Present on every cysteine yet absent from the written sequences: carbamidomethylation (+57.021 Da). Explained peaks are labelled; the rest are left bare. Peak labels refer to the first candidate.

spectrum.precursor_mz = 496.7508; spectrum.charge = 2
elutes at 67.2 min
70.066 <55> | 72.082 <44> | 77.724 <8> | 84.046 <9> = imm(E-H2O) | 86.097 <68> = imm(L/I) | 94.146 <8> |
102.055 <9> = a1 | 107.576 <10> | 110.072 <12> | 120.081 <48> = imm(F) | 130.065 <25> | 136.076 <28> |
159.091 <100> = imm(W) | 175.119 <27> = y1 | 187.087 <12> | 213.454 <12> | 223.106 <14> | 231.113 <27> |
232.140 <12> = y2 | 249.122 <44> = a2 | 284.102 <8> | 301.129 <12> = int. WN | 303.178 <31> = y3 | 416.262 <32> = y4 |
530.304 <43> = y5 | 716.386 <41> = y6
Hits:
- EFWNLAGR 0.99
Theoretical neutral mass: 991.4876 Da
Mass error: -0.5 ppm
Share of listed intensity explained: 64%
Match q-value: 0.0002

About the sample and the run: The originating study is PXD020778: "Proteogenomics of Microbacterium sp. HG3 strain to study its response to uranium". The sample is from Microbacterium sp. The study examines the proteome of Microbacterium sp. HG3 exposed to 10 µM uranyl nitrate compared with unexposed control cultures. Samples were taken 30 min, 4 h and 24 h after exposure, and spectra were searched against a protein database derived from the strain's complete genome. The sample: strain: HG3. Enzymatic digestion was performed using trypsin. Spectra from Q Exactive HF.